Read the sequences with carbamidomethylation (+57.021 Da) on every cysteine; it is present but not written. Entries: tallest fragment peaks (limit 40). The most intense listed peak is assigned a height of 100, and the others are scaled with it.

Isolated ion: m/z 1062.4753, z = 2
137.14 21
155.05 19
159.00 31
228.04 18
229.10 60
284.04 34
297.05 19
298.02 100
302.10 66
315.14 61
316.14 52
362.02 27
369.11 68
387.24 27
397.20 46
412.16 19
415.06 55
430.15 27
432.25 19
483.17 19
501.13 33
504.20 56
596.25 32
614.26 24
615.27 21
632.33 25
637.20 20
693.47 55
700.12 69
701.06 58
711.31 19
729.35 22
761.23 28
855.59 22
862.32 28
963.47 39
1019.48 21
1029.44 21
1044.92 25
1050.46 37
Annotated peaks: y1-H2O at 137.14; y1 at 155.05; b2 at 229.10; y2-H2O at 284.04; b3-H2O at 298.02; y2 at 302.10; a4 at 387.24; b4-H2O at 397.20; b4 at 415.06; y4 at 504.20; b6-H2O at 596.25; b6 at 614.26; y5 at 632.33; b7-H2O at 711.31; b7 at 729.35; y6 at 761.23; y16^2 or b9-H2O at 855.59; y7 at 862.32; y8 at 963.47; y9 at 1050.46
What it could be:
1. IDSVQADSGSNSTTEQSDFK(+8.01): confident, 99%
Mods: a heavy SILAC label on K20; Elemental formula: C79[13C]6H134N22[15N]2O39; Calculated monoisotopic mass: 2122.9382 Da; Error: -1.0 ppm; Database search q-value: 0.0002; Protein match: Protein SSD1 (SSD1, P24276); Protein positions: 193-212; Organism: Saccharomyces cerevisiae

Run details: Sample organism: Saccharomyces cerevisiae. The sample: material: chromatin fraction. Digestion protease: trypsin. For these measurements the instrument was Orbitrap Fusion and fragmentation was done by HCD. Fragment m/z values are accurate only to about 0.5.